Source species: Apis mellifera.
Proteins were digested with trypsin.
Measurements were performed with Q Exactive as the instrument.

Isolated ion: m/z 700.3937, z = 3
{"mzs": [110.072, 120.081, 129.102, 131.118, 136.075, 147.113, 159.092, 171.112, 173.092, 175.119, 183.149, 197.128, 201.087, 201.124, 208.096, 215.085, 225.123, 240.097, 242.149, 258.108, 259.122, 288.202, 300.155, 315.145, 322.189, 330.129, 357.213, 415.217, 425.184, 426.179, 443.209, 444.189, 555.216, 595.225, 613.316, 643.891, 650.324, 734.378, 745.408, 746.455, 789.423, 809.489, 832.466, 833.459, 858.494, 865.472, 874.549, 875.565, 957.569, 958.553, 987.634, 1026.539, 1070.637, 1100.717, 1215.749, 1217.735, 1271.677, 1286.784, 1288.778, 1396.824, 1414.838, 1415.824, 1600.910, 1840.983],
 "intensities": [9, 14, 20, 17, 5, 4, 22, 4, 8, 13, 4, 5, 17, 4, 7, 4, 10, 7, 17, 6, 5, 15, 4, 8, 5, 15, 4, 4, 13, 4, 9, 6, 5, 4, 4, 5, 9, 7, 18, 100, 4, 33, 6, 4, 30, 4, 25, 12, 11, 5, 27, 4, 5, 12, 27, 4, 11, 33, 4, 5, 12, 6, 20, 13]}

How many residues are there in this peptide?
17 residues in total.

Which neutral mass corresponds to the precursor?
From (m/z − 1.00728) × 3 we get 2098.159 Da.

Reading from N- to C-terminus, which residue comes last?
Arginine, i.e. R.

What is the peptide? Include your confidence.
LQQEWQADLLKPTFLLR 99%

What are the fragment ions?
y1 (175.119) | y2 (288.202) | y6 (746.455) | y7 (874.549) | y8 (987.634) | y9 (1100.717) | y10 (1215.749) | y11 (1286.784) | y11++ (643.891) | y12 (1414.838) | y13 (1600.910) | b2 (242.149) | y12-H2O (1396.824) | y15-NH3 (1840.983) | b2-NH3 (225.123) | int(QE-H2O) (240.097) | int(QE) (258.108) | int(ADL) (300.155) | int(WQ) (315.145) | int(QEW-H2O) (426.179) | int(QEW) (444.189) | imm. F (120.081) | imm. W (159.092)

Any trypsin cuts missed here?
Missed sites: 0.

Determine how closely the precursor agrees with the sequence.
Error in ppm: +0.8 (calculated m/z 700.3931).